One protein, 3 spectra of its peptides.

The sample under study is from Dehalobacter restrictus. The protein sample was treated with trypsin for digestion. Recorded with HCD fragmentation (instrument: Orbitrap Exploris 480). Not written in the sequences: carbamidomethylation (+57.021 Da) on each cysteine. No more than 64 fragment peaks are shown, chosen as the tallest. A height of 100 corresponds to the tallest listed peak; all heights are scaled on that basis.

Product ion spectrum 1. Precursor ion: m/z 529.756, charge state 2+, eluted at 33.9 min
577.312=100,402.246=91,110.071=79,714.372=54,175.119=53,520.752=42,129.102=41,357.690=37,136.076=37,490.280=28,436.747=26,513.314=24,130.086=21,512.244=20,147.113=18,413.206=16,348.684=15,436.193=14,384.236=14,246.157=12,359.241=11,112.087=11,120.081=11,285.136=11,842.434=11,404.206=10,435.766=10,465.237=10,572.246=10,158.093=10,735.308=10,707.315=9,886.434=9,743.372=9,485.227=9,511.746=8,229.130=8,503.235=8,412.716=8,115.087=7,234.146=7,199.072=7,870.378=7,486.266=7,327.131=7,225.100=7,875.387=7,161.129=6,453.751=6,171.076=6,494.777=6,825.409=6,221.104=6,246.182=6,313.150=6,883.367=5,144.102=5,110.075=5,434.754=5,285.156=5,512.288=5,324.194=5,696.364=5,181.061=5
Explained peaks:
m/z 110.07: H immonium
m/z 112.09: R-17 immonium
m/z 158.09: y1-17
m/z 175.12: y1
m/z 199.07: b2-18
m/z 225.10: HS internal
m/z 229.13: y2-17
m/z 246.16: y2
m/z 327.13: b3-18
m/z 348.68: y6-18^2+
m/z 357.69: y6^2+
m/z 359.24: y3
m/z 412.72: y7-18^2+
m/z 413.21: y7-17^2+
m/z 465.24: y8^2+
m/z 490.28: y4
m/z 520.75: precursor-18^2+
m/z 577.31: y5
m/z 696.36: y6-18
m/z 714.37: y6
m/z 825.41: y7-17
m/z 842.43: y7
Candidate: ESQHSMLAR
Conf.: near certain, 99%

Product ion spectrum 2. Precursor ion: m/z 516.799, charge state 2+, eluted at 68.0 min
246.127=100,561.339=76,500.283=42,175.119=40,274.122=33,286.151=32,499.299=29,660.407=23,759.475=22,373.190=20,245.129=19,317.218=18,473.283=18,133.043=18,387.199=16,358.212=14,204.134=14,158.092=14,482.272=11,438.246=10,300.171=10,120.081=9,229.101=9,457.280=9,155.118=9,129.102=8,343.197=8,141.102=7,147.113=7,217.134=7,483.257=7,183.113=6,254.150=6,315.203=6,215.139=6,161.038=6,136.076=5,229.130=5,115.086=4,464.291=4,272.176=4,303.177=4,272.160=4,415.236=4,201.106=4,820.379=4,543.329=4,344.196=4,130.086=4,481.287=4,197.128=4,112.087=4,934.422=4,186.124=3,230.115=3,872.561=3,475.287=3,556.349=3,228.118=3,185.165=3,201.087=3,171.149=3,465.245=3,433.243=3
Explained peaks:
m/z 120.08: F immonium
m/z 129.10: y1-18
m/z 130.09: y1-17
m/z 133.04: a1
m/z 147.11: y1
m/z 186.12: y2-18
m/z 197.13: VP internal
m/z 204.13: y2
m/z 217.13: PF-28 internal
m/z 245.13: PF internal
m/z 246.13: a2
m/z 274.12: b2
m/z 317.22: y3
m/z 344.20: VPF internal
m/z 358.21: PFL internal
m/z 373.19: b3
m/z 415.24: PFLG internal
m/z 457.28: VPFL internal
m/z 464.29: y4
m/z 561.34: y5
m/z 660.41: y6
m/z 759.48: y7
m/z 872.56: y8
Candidate: CLVVPFLGK
Conf.: near certain, 99%

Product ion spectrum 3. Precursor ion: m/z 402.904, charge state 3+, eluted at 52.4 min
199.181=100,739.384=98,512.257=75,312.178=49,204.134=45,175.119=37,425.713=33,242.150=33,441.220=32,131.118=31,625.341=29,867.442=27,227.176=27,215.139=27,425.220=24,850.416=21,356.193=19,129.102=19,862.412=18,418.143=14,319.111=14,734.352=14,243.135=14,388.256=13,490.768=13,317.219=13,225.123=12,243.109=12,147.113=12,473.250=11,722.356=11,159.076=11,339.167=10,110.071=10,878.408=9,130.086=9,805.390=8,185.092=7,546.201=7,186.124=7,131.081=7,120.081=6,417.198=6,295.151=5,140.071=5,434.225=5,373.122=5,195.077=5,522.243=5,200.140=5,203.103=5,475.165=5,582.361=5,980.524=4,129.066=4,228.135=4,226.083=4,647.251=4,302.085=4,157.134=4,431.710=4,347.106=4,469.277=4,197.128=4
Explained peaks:
m/z 110.07: H immonium
m/z 175.12: y1
m/z 199.18: a2
m/z 200.14: NL-28 internal
m/z 227.18: b2
m/z 228.14: NL internal
m/z 242.15: LQ internal
m/z 243.11: QN internal
m/z 295.15: y2-17
m/z 312.18: y2
m/z 356.19: LQN internal
m/z 425.22: y7-18^2+
m/z 425.71: y7-17^2+
m/z 434.23: y7^2+
m/z 441.22: y3
m/z 469.28: ILQN internal
m/z 490.77: y8^2+
m/z 512.26: y4
m/z 582.36: b5
m/z 625.34: y5
m/z 722.36: y6-17
m/z 739.38: y6
m/z 850.42: y7-17
m/z 867.44: y7
m/z 980.52: y8
Candidate: IILQNLAEHR
Conf.: near certain, 99%

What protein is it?
Adenosylcobinamide amidohydrolase (GQ588_01745, A0A857DF88).

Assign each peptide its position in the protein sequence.
CLVVPFLGK (18-26), ESQHSMLAR (243-251), IILQNLAEHR (321-330).

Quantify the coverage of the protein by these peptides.
The protein has 373 residues and they cover 28 of them (8%).